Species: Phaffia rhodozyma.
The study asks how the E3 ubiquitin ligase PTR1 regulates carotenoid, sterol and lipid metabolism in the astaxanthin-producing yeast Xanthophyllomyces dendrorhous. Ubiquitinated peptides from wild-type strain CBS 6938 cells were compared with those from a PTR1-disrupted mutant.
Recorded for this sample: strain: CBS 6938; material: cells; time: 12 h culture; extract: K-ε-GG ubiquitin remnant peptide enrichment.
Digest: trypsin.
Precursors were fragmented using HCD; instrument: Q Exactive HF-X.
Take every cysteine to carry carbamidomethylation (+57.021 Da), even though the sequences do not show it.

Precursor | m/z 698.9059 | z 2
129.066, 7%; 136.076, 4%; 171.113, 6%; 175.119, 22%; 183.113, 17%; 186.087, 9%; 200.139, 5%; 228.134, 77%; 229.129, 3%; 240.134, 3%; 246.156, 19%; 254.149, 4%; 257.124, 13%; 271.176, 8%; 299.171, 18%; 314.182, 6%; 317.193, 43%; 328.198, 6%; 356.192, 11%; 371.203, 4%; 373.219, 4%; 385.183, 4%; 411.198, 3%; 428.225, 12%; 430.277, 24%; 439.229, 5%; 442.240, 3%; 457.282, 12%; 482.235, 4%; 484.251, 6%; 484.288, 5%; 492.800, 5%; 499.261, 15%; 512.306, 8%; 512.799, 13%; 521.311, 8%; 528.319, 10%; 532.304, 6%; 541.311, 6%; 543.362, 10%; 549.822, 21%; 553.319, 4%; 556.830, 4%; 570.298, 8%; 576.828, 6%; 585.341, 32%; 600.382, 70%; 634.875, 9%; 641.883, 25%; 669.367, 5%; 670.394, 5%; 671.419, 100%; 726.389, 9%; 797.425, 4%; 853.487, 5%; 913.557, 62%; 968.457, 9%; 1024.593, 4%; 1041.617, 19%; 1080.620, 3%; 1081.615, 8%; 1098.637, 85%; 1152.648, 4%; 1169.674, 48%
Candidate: GAVAGQK[+114.0429]AGLIAAR, very high
Mods: a diglycine remnant of ubiquitin on K7
Precursor mass error: +1.9 ppm
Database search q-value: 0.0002
Protein: 60s ribosomal protein l2 l8 (A0A0F7SJP3)
Protein positions: 227-240
Species: Phaffia rhodozyma
Explained peaks: y1 = 175.12; y2 = 246.16; y3 = 317.19; y4 = 430.28; y5 = 543.36; y6 = 600.38; y7 = 671.42; y8 = 913.56; y8^2+ = 457.28; y9 = 1041.62; y9^2+ = 521.31; y10 = 1098.64; y10^2+ = 549.82; y11 = 1169.67; y11^2+ = 585.34; y12^2+ = 634.88; y13^2+ = 670.39; b2 = 129.07; b3 = 228.13; b4 = 299.17; b5 = 356.19; b6 = 484.25; b7 = 726.39; b8 = 797.43; b11 = 1080.62; y2-17 = 229.13; y9-17 = 1024.59; y9-17^2+ = 512.80; y10-17 = 1081.62; y10-17^2+ = 541.31; y11-17 = 1152.65; y11-17^2+ = 576.83; a3 = 200.14; a4 = 271.18; a5 = 328.20; int AV = 171.11; int GQ = 186.09; int AGQ = 257.12; int K[+114.0429]A = 314.18; int QK[+114.0429] = 371.20; int GQK[+114.0429] = 428.23; int QK[+114.0429]A = 442.24; int K[+114.0429]AGL = 484.29; int AGQK[+114.0429] = 499.26